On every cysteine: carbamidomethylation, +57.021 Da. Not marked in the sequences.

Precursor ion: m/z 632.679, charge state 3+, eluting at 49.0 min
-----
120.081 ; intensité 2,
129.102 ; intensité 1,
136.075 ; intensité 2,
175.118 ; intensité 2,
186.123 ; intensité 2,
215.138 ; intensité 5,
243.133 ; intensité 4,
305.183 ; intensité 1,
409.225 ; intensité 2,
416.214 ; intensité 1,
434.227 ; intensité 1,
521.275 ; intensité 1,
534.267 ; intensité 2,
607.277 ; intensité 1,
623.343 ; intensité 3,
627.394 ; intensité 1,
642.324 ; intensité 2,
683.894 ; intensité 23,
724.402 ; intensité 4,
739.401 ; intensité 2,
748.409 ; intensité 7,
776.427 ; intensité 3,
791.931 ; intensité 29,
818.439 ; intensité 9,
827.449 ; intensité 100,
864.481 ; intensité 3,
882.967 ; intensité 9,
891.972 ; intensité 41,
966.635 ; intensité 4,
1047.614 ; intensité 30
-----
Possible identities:
* LEASEYRPLLTTLFSR (prob. 99%)
Molecular formula: C86H138N22O26
Bonds covered: 10 of 15
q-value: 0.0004
Protein match: Uncharacterized protein (PPAR00522_LOCUS20518, A0A7S0YRN1)
Residues whose order the peaks leave open: Y6-R7, P8-L10, T12-L13, F14-S15
Fragment assignments: [(827.449, "y14^2+"), (891.972, "y15^2+"), (1047.614, "y9"), (791.931, "y13^2+"), (683.894, "y11^2+"), (882.967, "y15-H2O^2+"), (818.439, "y14-H2O^2+"), (748.409, "y12^2+"), (215.138, "a2"), (243.133, "b2"), (724.402, "y6"), (623.343, "y5"), (739.401, "y12-H2O^2+"), (136.075, "imm. Y"), (120.081, "imm. F"), (175.118, "y1"), (409.225, "y3"), (521.275, "b9-H2O^2+")]

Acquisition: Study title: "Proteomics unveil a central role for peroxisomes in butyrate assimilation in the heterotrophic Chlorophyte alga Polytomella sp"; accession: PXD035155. Sample origin: Polytomella sp. SAG 198.80. The sample: strain: SAG 198.80; material: cells; medium: HAP medium with acetate (1 gC/L); time: exponential growth phase. The digest was prepared with trypsin. Note that the instrument was Q Exactive HF.